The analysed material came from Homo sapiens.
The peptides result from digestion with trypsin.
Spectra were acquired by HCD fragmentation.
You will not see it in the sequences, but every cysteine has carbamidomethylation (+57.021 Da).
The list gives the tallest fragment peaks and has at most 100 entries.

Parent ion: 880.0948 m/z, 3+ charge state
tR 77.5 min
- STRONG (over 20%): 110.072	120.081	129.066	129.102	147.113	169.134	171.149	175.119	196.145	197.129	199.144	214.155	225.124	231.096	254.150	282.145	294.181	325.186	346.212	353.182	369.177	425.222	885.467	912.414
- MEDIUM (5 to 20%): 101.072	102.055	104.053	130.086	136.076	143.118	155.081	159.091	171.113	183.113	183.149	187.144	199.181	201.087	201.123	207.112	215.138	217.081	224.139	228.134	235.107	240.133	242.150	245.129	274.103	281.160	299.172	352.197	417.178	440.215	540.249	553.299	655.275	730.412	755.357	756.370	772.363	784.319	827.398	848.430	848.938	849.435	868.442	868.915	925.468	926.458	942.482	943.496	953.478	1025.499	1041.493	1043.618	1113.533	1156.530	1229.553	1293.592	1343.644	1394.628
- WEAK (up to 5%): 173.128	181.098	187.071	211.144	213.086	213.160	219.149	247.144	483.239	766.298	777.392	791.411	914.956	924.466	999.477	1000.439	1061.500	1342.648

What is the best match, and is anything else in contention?
- QIGAFSEGINNLTHMLKEDDMFK (confidence 99%)

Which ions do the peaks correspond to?
147.113  y1+
294.181  y2+
425.222  y3+
540.249  y4+
655.275  y5+
784.319  y6+
912.414  y7+
1025.499  y8+
1156.530  y9+
1293.592  y10+
1061.500  y18++
242.150  b2+
299.172  b3+
129.102  y1-H2O+
130.086  y1-NH3+
224.139  b2-H2O+
225.124  b2-NH3+
281.160  b3-H2O+
282.145  b3-NH3+
352.197  b4-H2O+
353.182  b4-NH3+
772.363  b8-H2O+
1113.533  b11-H2O+
1041.493  b19-NH3++
101.072  a1+
214.155  a2+
129.066  int(GA)
143.118  int(IG-CO)
171.113  int(IG)
187.071  int(EG)
187.144  int(LT-CO)
197.129  int(LT-H2O)
207.112  int(FS-CO)
215.138  int(LT)
217.081  int(SE)
228.134  int(IN)
235.107  int(FS)
274.103  int(SEG)
483.239  int(LTHM)
102.055  imm(E)
104.053  imm(M)
110.072  imm(H)
120.081  imm(F)

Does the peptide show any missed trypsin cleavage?
1 missed: after K17.

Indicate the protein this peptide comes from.
Liprin-beta-1 (PPFIBP1, Q86W92), residues 971 to 993.

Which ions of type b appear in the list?
b2 and b3.